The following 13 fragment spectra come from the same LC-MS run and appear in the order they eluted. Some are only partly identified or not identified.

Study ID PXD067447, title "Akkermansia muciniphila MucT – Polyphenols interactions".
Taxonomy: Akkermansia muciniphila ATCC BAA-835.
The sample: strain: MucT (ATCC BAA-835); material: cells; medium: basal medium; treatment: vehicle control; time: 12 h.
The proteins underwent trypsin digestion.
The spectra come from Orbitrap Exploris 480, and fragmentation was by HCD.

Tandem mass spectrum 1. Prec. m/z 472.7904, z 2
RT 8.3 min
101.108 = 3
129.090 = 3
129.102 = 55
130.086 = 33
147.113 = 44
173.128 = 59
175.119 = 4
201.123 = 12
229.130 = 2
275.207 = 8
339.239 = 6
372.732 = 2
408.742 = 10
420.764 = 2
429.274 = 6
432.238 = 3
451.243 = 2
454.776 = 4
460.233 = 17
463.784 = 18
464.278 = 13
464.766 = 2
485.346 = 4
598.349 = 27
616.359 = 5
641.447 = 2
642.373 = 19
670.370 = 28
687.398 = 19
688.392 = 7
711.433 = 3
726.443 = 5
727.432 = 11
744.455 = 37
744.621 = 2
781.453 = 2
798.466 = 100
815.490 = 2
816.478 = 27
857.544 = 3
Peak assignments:
y1 147.113
y2 275.207
y4 485.346
y5 641.447
y6 744.455
y6(2+) 372.732
y7 857.544
y7(2+) 429.274
b2 201.123
b4 460.233
b6 670.370
b7 798.466
y1-H2O 129.102
y1-NH3 130.086
y6-NH3 727.432
y7-NH3(2+) 420.764
a2 173.128
a4 432.238
a6 642.373
precursor-H2O(2+) 463.784
precursor-NH3(2+) 464.278
int. PLK 339.239
imm. K 101.108
Proposed peptide: SLCRPLKK (99%)
Organism: Akkermansia muciniphila
Neutral mass: 943.566 Da
Residues the ladder does not order: P5-L6

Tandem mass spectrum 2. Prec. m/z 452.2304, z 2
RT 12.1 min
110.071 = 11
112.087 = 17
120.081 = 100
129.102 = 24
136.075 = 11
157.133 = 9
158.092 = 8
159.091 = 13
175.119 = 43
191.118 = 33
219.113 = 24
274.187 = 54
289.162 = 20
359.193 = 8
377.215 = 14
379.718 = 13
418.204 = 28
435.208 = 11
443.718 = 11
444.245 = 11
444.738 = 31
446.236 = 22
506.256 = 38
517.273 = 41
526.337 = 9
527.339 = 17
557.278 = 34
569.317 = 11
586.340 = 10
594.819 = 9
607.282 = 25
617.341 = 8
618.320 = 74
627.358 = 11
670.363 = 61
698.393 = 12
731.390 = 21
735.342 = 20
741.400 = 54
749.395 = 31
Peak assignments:
y1 175.119
y2 274.187
y4 446.236
y5 517.273
y6 618.320
y1-NH3 158.092
precursor-NH3(2+) 443.718
imm. R-NH3 112.087
Proposed peptide: GDITAGDVR (99%)
Organism: Akkermansia muciniphila
Neutral mass: 902.446 Da
Residues the ladder does not order: G1-I3, G6-D7
Further peaks fit a co-eluting peptide: ARTYDQIETTR (3+, m/z 451.90): y3 377.215, y4 506.256, b5 607.282, b6 735.342

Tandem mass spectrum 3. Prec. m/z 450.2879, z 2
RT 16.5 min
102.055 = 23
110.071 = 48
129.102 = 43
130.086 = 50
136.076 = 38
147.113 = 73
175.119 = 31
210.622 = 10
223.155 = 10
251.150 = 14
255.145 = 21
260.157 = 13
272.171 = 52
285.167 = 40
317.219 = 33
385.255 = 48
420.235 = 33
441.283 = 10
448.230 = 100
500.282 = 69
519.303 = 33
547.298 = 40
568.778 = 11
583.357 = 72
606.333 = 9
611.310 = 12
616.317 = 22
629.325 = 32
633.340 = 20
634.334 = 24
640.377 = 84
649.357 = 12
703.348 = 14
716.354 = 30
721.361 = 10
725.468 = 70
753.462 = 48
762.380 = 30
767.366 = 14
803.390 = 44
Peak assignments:
y1 147.113
y3 317.219
b5 583.357
b6 640.377
b7 753.462
y1-H2O 129.102
y1-NH3 130.086
a7 725.468
precursor-H2O(2+) 441.283
Proposed peptide: VRVLDGIK (90%)
Organism: Akkermansia muciniphila
Neutral mass: 898.561 Da
Residues the ladder does not order: V1-D5
Further peaks fit a co-eluting peptide: RQYVSSEDIPR (3+, m/z 450.57): y1 175.119, y2 272.171, b2 285.167, y3 385.255, b3 448.230, y4 500.282, b4 547.298, y5 629.325, b5 634.334, y6 716.354, b6 721.361, y7 803.390

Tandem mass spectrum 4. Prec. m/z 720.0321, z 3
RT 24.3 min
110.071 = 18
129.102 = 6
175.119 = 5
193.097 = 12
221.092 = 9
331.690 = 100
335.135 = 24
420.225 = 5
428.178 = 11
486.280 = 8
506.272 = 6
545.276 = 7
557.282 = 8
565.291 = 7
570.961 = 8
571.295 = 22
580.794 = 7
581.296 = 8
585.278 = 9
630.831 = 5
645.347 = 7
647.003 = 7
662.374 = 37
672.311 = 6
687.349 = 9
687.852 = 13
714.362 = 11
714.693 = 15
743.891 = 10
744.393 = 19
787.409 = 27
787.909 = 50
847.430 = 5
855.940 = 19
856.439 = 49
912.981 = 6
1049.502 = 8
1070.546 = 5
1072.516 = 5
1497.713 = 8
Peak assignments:
y1 175.119
y5 662.374
y5(2+) 331.690
y9(2+) 545.276
y10(2+) 580.794
y12(2+) 687.349
y13(2+) 743.891
y14(2+) 787.409
y15(2+) 855.940
b2 221.092
b3 335.135
b5 585.278
b6 672.311
y5-NH3 645.347
y9-NH3 1072.516
y15-NH3(2+) 847.430
a2 193.097
a5 557.282
precursor-NH3(3+) 714.362
int. PSQD 428.178
imm. H 110.071
y10(2+) M+1 581.296
y12(2+) M+1 687.852
precursor-NH3(3+) M+1 714.693
y14(2+) M+1 787.909
Proposed peptide: GYNIHSLNVAPSQDPRFSR (99%)
Organism: Akkermansia muciniphila
Neutral mass: 2157.074 Da
Residues the ladder does not order: G1-Y2, N8-V9, P11-D14, P15-S18

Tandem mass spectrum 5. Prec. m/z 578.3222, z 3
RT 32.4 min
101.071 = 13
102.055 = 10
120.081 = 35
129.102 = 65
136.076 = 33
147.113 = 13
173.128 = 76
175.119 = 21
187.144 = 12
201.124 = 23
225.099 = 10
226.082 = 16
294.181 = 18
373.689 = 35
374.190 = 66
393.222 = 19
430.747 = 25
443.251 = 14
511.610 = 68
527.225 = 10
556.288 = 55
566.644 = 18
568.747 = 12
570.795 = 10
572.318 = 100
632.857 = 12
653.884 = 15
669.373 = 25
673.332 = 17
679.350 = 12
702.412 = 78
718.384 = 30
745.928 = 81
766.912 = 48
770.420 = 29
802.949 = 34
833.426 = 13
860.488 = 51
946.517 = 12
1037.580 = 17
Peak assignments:
y1 175.119
y3 393.222
y4 556.288
y5 669.373
y6 770.420
y9 1037.580
y11(2+) 653.884
y12(2+) 702.412
y13(2+) 745.928
y14(2+) 802.949
b2-H2O 225.099
b2-NH3 226.082
b6-NH3 679.350
b8-NH3 833.426
b9-NH3 946.517
a1 101.071
precursor-H2O(3+) 572.318
imm. F 120.081
imm. Y 136.076
Proposed peptide: QNSPLRPGITLYFAR (99%)
Organism: Akkermansia muciniphila
Neutral mass: 1731.945 Da
Residues the ladder does not order: L5-R6, P7-I9, F13-A14

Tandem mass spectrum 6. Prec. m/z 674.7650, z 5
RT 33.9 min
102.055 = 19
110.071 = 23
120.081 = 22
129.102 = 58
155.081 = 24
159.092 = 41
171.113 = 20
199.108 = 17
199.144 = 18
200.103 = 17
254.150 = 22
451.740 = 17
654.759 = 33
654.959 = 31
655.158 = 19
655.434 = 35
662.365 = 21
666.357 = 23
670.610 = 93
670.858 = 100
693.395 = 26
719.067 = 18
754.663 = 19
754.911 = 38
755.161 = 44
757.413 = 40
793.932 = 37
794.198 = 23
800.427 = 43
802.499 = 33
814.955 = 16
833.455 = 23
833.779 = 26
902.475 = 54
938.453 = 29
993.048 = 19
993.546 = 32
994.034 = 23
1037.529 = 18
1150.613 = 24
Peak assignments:
y6 655.434
y7 802.499
b2 199.108
b30(3+) 1037.529
y1-H2O 129.102
a2 171.113
imm. E 102.055
imm. H 110.071
imm. F 120.081
imm. W 159.092
Proposed peptide: TPGVPTRPSVLLQHEGGTSAPGLEWFAARPLK (60%)
Neutral mass: 3368.789 Da

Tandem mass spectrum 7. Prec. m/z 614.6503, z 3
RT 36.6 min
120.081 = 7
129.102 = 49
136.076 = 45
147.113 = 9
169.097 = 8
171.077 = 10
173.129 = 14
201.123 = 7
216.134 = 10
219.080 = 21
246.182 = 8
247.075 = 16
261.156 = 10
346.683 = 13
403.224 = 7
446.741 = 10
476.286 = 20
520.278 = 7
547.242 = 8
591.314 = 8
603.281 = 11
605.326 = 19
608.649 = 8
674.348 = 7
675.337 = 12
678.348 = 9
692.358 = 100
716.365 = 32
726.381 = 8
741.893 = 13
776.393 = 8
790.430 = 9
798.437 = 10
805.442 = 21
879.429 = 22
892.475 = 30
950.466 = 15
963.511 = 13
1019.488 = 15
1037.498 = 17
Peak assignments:
y1 147.113
y2 261.156
y4 476.286
y5 605.326
y6 692.358
y6(2+) 346.683
y7 805.442
y7(2+) 403.224
y8 892.475
y8(2+) 446.741
y9 963.511
y13(2+) 741.893
y14(2+) 798.437
b2 247.075
b5 603.281
b6 716.365
b7 879.429
b8 950.466
b9 1037.498
y1-H2O 129.102
y6-H2O 674.348
y6-NH3 675.337
b9-H2O 1019.488
a2 219.080
precursor-H2O(3+) 608.649
int. SI-CO 173.129
int. SI 201.123
int. SK 216.134
int. KDLY 520.278
imm. Y 136.076
Proposed peptide: DMLKDLYASISESKNK (99%)
Organism: Akkermansia muciniphila
Neutral mass: 1840.929 Da
Residues the ladder does not order: D1-M2, K4-D5, S13-K14

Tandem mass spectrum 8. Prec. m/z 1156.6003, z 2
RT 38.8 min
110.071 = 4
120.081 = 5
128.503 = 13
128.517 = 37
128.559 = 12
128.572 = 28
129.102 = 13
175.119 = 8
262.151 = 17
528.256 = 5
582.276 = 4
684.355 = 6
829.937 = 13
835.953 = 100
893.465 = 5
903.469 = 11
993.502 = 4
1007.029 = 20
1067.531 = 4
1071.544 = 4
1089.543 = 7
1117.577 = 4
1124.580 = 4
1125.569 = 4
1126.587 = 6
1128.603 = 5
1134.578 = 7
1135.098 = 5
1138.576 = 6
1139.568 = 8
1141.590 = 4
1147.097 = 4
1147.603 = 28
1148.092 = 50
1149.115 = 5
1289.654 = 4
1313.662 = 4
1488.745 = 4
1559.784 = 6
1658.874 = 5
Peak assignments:
y1 175.119
y2 262.151
y4 528.256
y5 684.355
y15(2+) 835.953
y16(2+) 893.465
y19(2+) 1007.029
y20(2+) 1071.544
y9-NH3 1067.531
y11-NH3 1313.662
precursor-H2O(2+) 1147.603
precursor-NH3(2+) 1148.092
imm. H 110.071
imm. F 120.081
Proposed peptide: LGEGVADLGGLFVLGTERHESR (90%)
Organism: Akkermansia muciniphila
Neutral mass: 2311.186 Da
Residues the ladder does not order: L1-G2, G4-A6, L8-E17, H19-E20
Further peaks fit a co-eluting peptide: IGEAVGIIAAQSIGEPGTQLTMR (2+, m/z 1156.62): y8 903.469, y12 1289.654, y14 1488.745, y15 1559.784

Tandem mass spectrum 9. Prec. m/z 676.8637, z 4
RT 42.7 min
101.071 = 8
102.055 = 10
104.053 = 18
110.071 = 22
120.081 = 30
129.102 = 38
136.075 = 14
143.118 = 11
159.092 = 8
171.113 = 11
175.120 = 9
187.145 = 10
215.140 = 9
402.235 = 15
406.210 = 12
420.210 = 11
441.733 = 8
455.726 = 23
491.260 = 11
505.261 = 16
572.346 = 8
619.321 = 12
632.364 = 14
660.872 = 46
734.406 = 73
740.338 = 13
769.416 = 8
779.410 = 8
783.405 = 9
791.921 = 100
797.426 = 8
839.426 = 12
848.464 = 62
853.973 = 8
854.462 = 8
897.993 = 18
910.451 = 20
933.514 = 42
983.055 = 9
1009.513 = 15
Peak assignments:
y1 175.120
y10(2+) 632.364
y11(2+) 660.872
y12(2+) 734.406
y13(2+) 791.921
y14(2+) 848.464
y15(2+) 897.993
y16(2+) 933.514
y17(2+) 983.055
b6 740.338
b7(2+) 420.210
b8 910.451
b8(2+) 455.726
b9 1009.513
b9(2+) 505.261
b11(2+) 619.321
y13-NH3(2+) 783.405
int. VA-CO 143.118
int. VA 171.113
imm. Q 101.071
imm. M 104.053
imm. H 110.071
imm. F 120.081
imm. Y 136.075
Proposed peptide: MDDKHLVAVIDFGSQYTQLIVRR (90%)
Organism: Akkermansia muciniphila
Neutral mass: 2703.426 Da
Residues the ladder does not order: M1-L6, S14-R22

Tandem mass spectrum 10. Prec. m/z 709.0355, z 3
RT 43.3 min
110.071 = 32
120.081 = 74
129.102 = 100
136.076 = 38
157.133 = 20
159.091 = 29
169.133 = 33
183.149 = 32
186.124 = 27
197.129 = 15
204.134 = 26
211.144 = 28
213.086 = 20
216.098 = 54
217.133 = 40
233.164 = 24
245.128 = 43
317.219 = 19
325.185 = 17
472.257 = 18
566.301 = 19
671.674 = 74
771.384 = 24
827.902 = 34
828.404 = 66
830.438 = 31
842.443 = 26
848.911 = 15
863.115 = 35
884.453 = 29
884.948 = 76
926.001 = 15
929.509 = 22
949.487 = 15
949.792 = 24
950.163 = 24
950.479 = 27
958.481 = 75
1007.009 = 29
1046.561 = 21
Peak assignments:
y2 204.134
y3 317.219
y10(2+) 566.301
y14(2+) 827.902
y15(2+) 884.453
b2 211.144
y1-H2O 129.102
y2-H2O 186.124
a2 183.149
int. PFIN 472.257
imm. H 110.071
imm. F 120.081
y14(2+) M+1 828.404
Proposed peptide: IPFINFFDGFRTSHEIGK (90%)
Organism: Akkermansia muciniphila
Neutral mass: 2124.085 Da
Residues the ladder does not order: I1-P2, N5-D8, G9-E15, G17-K18

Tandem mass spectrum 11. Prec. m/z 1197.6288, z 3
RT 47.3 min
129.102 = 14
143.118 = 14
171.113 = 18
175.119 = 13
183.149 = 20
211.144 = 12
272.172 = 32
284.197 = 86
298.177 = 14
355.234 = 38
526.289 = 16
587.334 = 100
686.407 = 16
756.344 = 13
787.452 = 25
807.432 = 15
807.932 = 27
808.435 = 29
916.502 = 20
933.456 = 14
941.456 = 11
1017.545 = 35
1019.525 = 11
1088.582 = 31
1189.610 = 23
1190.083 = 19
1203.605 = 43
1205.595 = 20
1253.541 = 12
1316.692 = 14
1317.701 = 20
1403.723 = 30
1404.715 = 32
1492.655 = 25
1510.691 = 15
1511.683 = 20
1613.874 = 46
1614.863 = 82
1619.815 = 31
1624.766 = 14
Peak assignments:
y1 175.119
y5 587.334
y6 686.407
y7 787.452
y8 916.502
y9 1017.545
y10 1088.582
y11 1203.605
y12 1316.692
y13 1403.723
y15 1613.874
y15(2+) 807.432
b2 171.113
b3 284.197
b4 355.234
a2 143.118
int. LP-CO 183.149
int. LP 211.144
int. PIS 298.177
int. PISLD 526.289
y15(2+) M+1 807.932
y15(2+) M+2 808.435
y12 M+1 1317.701
y13 M+1 1404.715
Proposed peptide: GILAPDTEFSKADYVQELPISLDATETVPVLCR (90%)
Organism: Akkermansia muciniphila
Neutral mass: 3589.865 Da
Residues the ladder does not order: G1-I2, P5-L18, P19-I20, P29-C32

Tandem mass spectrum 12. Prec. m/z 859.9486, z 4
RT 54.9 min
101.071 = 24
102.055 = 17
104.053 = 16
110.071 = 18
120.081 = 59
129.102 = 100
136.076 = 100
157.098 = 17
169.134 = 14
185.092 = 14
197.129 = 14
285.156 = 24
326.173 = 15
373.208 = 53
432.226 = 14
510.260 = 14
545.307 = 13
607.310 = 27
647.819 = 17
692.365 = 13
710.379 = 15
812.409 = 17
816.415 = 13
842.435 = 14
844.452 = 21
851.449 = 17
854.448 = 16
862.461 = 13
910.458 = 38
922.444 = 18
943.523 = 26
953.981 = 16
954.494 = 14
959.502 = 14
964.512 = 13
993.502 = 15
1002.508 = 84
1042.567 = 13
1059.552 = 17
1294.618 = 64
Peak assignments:
y3 373.208
y12 1294.618
y12(2+) 647.819
y15(2+) 812.409
y17(2+) 910.458
y17(3+) 607.310
y18(2+) 953.981
y19(2+) 1002.508
b2 157.098
b3 285.156
b4 432.226
b5 545.307
b8 844.452
b9 943.523
y19-H2O(2+) 993.502
a2 129.102
int. PV-CO 169.134
int. PS 185.092
int. PV 197.129
int. PVE 326.173
int. PSPVE 510.260
imm. Q 101.071
imm. E 102.055
imm. H 110.071
imm. F 120.081
imm. Y 136.076
Proposed peptide: GVQFLLDAVVDYLPSPVETVPAHAESTLDPEK (90%)
Organism: Akkermansia muciniphila
Neutral mass: 3435.765 Da
Residues the ladder does not order: G1-V2, L6-A8, V10-L13, P16-V17, E18-V20, P21-D29, P30-K32

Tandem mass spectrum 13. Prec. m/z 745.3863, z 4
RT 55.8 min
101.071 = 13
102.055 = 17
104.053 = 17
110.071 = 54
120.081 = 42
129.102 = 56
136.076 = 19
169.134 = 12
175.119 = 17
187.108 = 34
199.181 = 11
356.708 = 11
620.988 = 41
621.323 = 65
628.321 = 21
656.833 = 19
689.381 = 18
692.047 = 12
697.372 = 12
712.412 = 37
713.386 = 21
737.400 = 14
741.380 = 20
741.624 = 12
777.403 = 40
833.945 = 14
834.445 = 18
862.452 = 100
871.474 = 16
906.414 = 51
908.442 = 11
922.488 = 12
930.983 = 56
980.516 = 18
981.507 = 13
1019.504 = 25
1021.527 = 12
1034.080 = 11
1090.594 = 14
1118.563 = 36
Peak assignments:
y1 175.119
y14(2+) 833.945
y15(2+) 862.452
y16(2+) 930.983
y16(3+) 620.988
y17(2+) 980.516
y24(3+) 908.442
b8 906.414
b9 1019.504
b10 1118.563
b11(2+) 628.321
b12(2+) 656.833
b15(2+) 777.403
y8-H2O 1021.527
b2-NH3(2+) 120.081
int. SV 187.108
imm. E 102.055
imm. M 104.053
imm. H 110.071
imm. Y 136.076
y16(3+) M+1 621.323
y14(2+) M+1 834.445
Proposed peptide: RVAMFGEDIVHGLGAWISLMDRYSVR (90%)
Organism: Akkermansia muciniphila
Neutral mass: 2977.516 Da
Residues the ladder does not order: R1-V2, A3-D8, L13-A15, W16-V25